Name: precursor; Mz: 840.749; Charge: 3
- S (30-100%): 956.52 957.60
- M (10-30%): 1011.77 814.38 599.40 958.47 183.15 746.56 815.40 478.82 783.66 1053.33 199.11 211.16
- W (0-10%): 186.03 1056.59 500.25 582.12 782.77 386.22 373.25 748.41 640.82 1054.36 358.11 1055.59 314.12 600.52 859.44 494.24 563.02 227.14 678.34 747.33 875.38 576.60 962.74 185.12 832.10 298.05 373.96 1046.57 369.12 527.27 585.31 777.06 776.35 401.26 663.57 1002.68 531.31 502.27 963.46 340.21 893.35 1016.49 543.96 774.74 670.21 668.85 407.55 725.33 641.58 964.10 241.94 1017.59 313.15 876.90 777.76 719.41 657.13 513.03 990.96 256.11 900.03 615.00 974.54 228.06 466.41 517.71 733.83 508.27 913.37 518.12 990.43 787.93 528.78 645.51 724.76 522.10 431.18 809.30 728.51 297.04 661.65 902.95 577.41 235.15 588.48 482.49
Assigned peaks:
- y3+, 373.25
- y4+, 502.27
- y5+, 599.40
- y6+, 746.56
- y7+, 859.44
- y8+, 956.52
- y8++, 478.82
- y14++, 814.38
- b4+, 494.24
- b6+, 719.41
- b8+, 893.35
- b9+, 1053.33
- b11++, 640.82
- b14++, 782.77
- y5+ isotope, 600.52
- y8+ isotope, 957.60
- b9+ isotope, 1054.36
Top hit: ENLHPQSSC(cam)VQGQVPIFPETPR
Posterior probability: 0.99
Modified residues: carbamidomethylation on C9; Calculated monoisotopic mass: 2519.2227 Da; Explained intensity: 38%; Bond coverage: 11 of 21; Protein: CUE domain-containing protein 2 (Cuedc2, Q9CXX9); Protein positions: 94-115; Protein's organism: Mus musculus; Precursor neutral mass: 2519.225 Da

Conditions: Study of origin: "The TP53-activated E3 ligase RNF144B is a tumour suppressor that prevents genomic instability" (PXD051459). Sample from Mus musculus. The sample: material: oncogene-expressing (E1A, HRas G12V) mouse embryonic fibroblasts; genotype: Rnf144b knockdown (shRNA); medium: DMEM with 10% FBS. Digestion: trypsin. MS/MS on Orbitrap Eclipse, fragmentation by HCD. The fragment scans are low resolution (about ±0.5 m/z).